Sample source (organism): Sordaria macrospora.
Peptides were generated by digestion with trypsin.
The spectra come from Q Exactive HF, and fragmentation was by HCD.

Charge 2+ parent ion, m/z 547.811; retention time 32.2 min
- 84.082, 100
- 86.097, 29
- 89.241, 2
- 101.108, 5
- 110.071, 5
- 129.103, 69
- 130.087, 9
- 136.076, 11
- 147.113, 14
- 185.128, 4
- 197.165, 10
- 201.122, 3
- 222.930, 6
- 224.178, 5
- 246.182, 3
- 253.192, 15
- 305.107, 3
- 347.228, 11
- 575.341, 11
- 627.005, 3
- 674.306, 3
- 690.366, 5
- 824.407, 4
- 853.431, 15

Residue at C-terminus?
K = lysine.

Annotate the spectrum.
84.082 → immonium K-NH3
129.103 → y1-H2O
86.097 → immonium L/I
853.431 → y7
147.113 → y1
575.341 → y5
136.076 → immonium Y
347.228 → y3
130.087 → y1-NH3
101.108 → a1
224.178 → b2-H2O
690.366 → y6
246.182 → y2

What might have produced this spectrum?
* KLYDIDTVK | 99%

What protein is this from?
Large ribosomal subunit protein uL23 N-terminal domain-containing protein (SMACR_07091, A0A8S8ZJ41), residues 114 to 122.

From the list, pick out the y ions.
y1, y2, y3, y5, y6 and y7.

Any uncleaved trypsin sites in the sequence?
1: after K1.